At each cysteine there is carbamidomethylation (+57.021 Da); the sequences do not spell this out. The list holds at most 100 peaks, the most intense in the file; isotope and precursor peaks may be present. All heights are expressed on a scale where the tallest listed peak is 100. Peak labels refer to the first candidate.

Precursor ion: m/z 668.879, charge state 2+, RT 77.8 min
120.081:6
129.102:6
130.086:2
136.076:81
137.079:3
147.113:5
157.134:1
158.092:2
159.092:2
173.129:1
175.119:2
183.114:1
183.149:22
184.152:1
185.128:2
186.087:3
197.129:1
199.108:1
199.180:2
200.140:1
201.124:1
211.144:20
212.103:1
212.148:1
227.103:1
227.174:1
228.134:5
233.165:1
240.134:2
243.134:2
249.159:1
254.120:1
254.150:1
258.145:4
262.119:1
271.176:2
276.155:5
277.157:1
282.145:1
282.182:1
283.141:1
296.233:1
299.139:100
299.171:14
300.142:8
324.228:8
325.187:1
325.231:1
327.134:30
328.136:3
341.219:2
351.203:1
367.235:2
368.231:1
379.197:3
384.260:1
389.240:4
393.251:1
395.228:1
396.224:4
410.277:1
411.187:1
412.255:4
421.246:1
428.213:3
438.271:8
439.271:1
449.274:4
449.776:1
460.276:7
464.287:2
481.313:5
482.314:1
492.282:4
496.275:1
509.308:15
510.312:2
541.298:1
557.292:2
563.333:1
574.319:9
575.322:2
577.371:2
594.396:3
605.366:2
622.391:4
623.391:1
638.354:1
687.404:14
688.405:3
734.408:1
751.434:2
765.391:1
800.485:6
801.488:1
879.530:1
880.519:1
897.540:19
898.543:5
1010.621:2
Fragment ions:
147.113  y1 +K
276.155  y2 +E
389.240  y3 +L
460.276  y4 +A
574.319  y5 +N
687.404  y6 +I
800.485  y7 +I
897.540  y8 +P
449.274  y8++
1010.621  y9 +I
327.134  b2 +YY
129.102  y1-H2O
130.086  y1-NH3
258.145  y2-H2O
557.292  y5-NH3
879.530  y8-H2O
880.519  y8-NH3
299.139  a2
157.134  int AL-CO
158.092  int NA-CO
183.149  int IP-CO
185.128  int AL
186.087  int NA
199.180  int II-CO
200.140  int IN-CO
211.144  int IP
227.174  int II
228.134  int IN
243.134  int LE
299.171  int INA
324.228  int IPI
341.219  int IIN
412.255  int IINA
428.213  int NALE
438.271  int PIIN
509.308  int PIINA
622.391  int PIINAL
136.076  Imm-Y
137.079  Imm-Y isotope
184.152  int IP-CO isotope
212.148  int IP isotope
277.157  y2 isotope
300.142  a2 isotope
325.231  int IPI isotope
328.136  b2 isotope
439.271  int PIIN isotope
449.776  y8++ isotope
510.312  int PIINA isotope
575.322  y5 isotope
623.391  int PIINAL isotope
688.405  y6 isotope
801.488  y7 isotope
898.543  y8 isotope
Candidate peptides:
* YYIPIINALEK - almost certain
PTMs: none
Calculated mass: 1335.7438 Da
Explained intensity: 86%
Protein: lipoate--protein ligase (TDE_2647, Q73JC8)
Position in protein: 102-112
Species: Treponema denticola

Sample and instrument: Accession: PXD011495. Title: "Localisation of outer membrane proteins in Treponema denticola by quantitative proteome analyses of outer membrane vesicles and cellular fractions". The sample material stems from Treponema denticola ATCC 35405. Sample details: strain: ATCC 35405. Proteins were digested with trypsin. Instrument used: Q Exactive.